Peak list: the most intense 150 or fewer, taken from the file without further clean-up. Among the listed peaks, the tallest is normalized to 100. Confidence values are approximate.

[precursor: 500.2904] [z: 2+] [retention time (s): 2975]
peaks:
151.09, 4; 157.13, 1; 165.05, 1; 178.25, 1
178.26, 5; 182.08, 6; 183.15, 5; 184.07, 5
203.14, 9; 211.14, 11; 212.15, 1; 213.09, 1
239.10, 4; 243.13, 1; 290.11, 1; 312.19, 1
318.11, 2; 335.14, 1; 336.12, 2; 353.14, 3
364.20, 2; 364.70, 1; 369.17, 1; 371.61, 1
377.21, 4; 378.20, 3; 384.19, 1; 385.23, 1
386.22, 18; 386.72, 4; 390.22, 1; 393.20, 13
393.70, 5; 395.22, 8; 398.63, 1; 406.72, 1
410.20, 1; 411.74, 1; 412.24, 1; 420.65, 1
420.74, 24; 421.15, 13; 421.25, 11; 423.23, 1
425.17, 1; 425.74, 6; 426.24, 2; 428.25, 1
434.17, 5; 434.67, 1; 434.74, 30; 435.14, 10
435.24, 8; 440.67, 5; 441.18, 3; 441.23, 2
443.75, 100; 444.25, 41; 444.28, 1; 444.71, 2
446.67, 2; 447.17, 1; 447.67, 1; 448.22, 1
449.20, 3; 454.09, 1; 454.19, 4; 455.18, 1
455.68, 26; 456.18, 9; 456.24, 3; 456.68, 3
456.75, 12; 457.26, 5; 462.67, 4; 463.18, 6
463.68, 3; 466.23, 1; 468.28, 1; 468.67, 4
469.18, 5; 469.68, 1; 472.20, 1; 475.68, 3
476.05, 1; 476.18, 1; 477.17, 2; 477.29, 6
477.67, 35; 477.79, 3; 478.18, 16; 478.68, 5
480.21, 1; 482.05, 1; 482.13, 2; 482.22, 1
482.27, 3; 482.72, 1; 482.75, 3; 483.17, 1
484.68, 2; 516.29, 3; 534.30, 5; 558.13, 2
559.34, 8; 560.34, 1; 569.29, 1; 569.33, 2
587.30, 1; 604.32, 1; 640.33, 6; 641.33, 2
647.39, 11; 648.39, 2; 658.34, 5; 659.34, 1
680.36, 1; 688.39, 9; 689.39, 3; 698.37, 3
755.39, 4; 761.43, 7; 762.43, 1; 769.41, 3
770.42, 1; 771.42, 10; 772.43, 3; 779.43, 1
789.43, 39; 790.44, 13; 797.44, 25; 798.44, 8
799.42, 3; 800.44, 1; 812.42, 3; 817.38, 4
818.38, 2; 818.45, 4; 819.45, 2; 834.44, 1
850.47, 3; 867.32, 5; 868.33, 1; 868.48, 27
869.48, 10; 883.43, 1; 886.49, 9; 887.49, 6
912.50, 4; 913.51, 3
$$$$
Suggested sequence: LPTEKEVAL
Confidence in the match: 0.99
Competing matches: none close
PTMs: none | Calculated monoisotopic mass: 998.5648 Da | Precursor mass error: +1.4 ppm | Backbone bonds with an ion: 8 of 8 | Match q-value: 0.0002 | Source protein: Microtubule-associated protein 4 (MAP4, P27816) | Organism: Homo sapiens
Fragment assignments: 203.14 y2 +AL, 559.34 y5 +KEV, 688.39 y6 +E, 789.43 y7 +T, 395.22 y7++, 886.49 y8 +P, 443.75 y8++, 211.14 b2 +LP, 312.19 b3 +T, 441.23 b4 +E, 569.33 b5 +K, 698.37 b6 +E, 797.44 b7 +V, 868.48 b8 +A, 434.74 b8++, 771.42 y7-H2O, 386.22 y7-H2O++, 423.23 b4-H2O, 680.36 b6-H2O, 779.43 b7-H2O, 390.22 b7-H2O++, 850.47 b8-H2O, 425.74 b8-H2O++, 183.15 a2, 428.25 int. KEVA, 456.24 int. PTEK, 212.15 b2 isotope, 386.72 y7-H2O++ isotope, 426.24 b8-H2O++ isotope, 435.24 b8++ isotope, 444.25 y8++ isotope, 689.39 y6 isotope, 772.43 y7-H2O isotope, 790.44 y7 isotope, 798.44 b7 isotope, 869.48 b8 isotope, 887.49 y8 isotope
Looks chimeric with: VPHSIINGY, 2+, precursor 500.27. Ions: 182.08 y1, 239.10 y2, 353.14 y3, 466.23 y4, 534.30 b5, 647.39 b6, 761.43 b7, 818.45 b8

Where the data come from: Taxonomy: Homo sapiens. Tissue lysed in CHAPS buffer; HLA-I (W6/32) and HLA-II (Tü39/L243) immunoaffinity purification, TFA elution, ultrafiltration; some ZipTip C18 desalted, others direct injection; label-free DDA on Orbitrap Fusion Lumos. The sample: material: brain tumor tissue; clinical group: medulloblastoma; extract: HLA class I immunoprecipitation (W6/32). Data were acquired on peptides that had not been treated with a protease. Fragmentation by CID; spectra measured on Orbitrap Fusion Lumos.